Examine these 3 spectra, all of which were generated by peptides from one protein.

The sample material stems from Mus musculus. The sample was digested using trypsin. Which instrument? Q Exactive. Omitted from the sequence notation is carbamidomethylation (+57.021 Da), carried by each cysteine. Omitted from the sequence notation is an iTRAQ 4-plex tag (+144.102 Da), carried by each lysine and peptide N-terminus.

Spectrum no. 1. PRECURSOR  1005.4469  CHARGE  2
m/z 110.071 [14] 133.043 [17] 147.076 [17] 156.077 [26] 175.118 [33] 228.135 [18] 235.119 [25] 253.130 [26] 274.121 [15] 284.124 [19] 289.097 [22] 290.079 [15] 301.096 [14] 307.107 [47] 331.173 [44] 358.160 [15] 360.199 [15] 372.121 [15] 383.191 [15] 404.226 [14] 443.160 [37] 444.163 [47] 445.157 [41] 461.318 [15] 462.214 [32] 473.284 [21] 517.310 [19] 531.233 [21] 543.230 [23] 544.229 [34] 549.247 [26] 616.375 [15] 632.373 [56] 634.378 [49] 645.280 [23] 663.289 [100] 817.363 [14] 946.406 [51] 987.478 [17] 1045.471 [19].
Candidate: GEMSNPGEVCSALNLCQ (confidence 99%)
Peaks accounted for:
mz,ion
147.076,y1
307.107,y2
331.173,b2
462.214,b3
549.247,b4
663.289,b5
817.363,b7
946.406,b8
1045.471,b9
289.097,y2-H2O
290.079,y2-NH3
531.233,b4-H2O
645.280,b5-H2O
284.124,int(PGE)
383.191,int(PGEV)
133.043,imm C(cam)

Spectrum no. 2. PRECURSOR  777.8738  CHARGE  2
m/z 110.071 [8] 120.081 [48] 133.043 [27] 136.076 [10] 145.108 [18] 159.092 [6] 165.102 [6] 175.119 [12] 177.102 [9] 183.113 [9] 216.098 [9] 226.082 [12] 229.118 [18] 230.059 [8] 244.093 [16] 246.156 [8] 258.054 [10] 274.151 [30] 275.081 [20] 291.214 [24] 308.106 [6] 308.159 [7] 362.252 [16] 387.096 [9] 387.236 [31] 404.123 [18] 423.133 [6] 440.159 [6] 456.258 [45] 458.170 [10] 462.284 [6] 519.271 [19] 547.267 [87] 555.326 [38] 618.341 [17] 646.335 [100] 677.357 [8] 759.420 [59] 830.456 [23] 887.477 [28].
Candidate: EICVLAGFCNEV (confidence 99%)
Peaks accounted for:
mz,ion
274.151,b1
387.236,b2
547.267,b3
646.335,b4
759.420,b5
830.456,b6
887.477,b7
229.118,y2-H2O
246.156,a1
519.271,a3
618.341,a4
216.098,int(NE-CO)
226.082,int(NE-H2O)
244.093,int(NE)
275.081,int(CN)
308.106,int(FC)
404.123,int(CNE)
120.081,imm F
133.043,imm C(cam)
145.108,tag ion

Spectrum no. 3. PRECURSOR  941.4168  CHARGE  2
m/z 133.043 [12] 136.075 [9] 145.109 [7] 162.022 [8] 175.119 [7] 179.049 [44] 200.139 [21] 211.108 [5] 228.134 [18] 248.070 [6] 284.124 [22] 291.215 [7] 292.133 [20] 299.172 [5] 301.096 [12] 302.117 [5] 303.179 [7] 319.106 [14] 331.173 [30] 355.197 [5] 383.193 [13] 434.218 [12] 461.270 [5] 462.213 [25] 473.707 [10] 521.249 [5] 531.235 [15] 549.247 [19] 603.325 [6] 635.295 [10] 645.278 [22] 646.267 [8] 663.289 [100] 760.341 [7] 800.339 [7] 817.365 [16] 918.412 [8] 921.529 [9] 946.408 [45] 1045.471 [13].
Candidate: GEMSNPGEVCSALNLC (confidence 99%)
Peaks accounted for:
mz,ion
179.049,y1
292.133,y2
331.173,b2
462.213,b3
549.247,b4
663.289,b5
760.341,b6
817.365,b7
946.408,b8
1045.471,b9
918.412,y8-H2O
531.235,b4-H2O
645.278,b5-H2O
646.267,b5-NH3
800.339,b7-NH3
303.179,a2
434.218,a3
521.249,a4
635.295,a5
200.139,int(LN-CO)
228.134,int(LN)
248.070,int(CS)
284.124,int(PGE)
299.172,int(ALN)
301.096,int(CSA-H2O)
319.106,int(CSA)
383.193,int(PGEV)
133.043,imm C(cam)
145.109,tag ion

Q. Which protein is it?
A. Prosaposin (Psap, Q61207).

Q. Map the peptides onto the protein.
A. GEMSNPGEVCSALNLC (123-138), GEMSNPGEVCSALNLCQ (123-139), EICVLAGFCNEV (265-276).

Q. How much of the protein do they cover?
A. They cover 5% of the protein, 29 of its 557 residues.